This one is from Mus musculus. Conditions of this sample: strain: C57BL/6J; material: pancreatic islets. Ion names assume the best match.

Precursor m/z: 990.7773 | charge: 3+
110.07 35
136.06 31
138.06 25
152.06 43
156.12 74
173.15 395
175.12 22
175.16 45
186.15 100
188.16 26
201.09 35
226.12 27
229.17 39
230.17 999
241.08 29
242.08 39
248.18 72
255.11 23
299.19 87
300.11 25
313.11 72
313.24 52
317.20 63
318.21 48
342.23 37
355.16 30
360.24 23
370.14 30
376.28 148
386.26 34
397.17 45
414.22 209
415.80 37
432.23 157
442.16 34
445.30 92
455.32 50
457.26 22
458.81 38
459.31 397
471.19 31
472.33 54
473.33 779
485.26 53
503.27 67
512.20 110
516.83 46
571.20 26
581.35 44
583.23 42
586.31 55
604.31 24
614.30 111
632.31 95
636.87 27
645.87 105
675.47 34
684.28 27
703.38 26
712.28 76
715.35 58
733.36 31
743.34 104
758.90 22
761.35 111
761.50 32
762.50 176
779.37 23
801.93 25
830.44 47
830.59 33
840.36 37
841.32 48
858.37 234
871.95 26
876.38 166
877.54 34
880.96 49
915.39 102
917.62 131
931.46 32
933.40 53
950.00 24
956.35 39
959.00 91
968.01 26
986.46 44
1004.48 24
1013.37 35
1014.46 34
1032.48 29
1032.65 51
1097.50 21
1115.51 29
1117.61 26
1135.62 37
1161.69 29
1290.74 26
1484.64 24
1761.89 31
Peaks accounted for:
m/z 230.17: whole tag
m/z 473.33: y2
m/z 459.31: y4++
m/z 858.37: b6-H3PO4
m/z 414.22: b2-H3PO4
m/z 376.28: y1
m/z 917.62: y4
m/z 614.30: b4-H3PO4
m/z 512.20: b2
m/z 645.87: y7++
m/z 743.34: b5-H3PO4
m/z 915.39: b7-H3PO4
m/z 445.30: internal-SK[TMT6plex]
m/z 959.00: y14-H3PO4++
m/z 712.28: b4
m/z 485.26: b3-H3PO4
m/z 1032.65: y5
m/z 455.32: y2-H2O
m/z 880.96: y12-H3PO4++
m/z 841.32: b5
m/z 830.44: y11-H3PO4++
m/z 516.83: y5++
m/z 397.17: b1
m/z 581.35: y6++
m/z 583.23: b3
m/z 956.35: b6
m/z 415.80: y3++
m/z 1013.37: b7
m/z 201.09: internal-AE
m/z 1014.46: b8-H3PO4
m/z 830.59: y3
m/z 1161.69: y6
m/z 1115.51: b9-H3PO4
m/z 636.87: y7-H2O++
m/z 684.28: a4
m/z 703.38: y8++
m/z 1290.74: y7
m/z 801.93: y10-H3PO4++
m/z 758.90: y9-NH3++
Likeliest peptide: [TMT6plex]-S[Phospho]DAEEDGVTGS[Phospho]QDEEDSK[TMT6plex]PK[TMT6plex]
Probability correct: 98%
Other possibilities: none in contention
Modified residues: a TMT 6/10/11-plex tag on the N-terminus, phosphorylation on S1, phosphorylation on S11, a TMT 6/10/11-plex tag on K18 and a TMT 6/10/11-plex tag on K20 | Molecular formula: C107[13C]12H193N26[15N]3O54P2 | Theoretical neutral mass: 2969.3037 Da | Mass error: +2.2 ppm | Bond coverage: 15 of 19 | Measured neutral mass: 2969.310 Da | Order not fixed by the main ion series: V8-Q12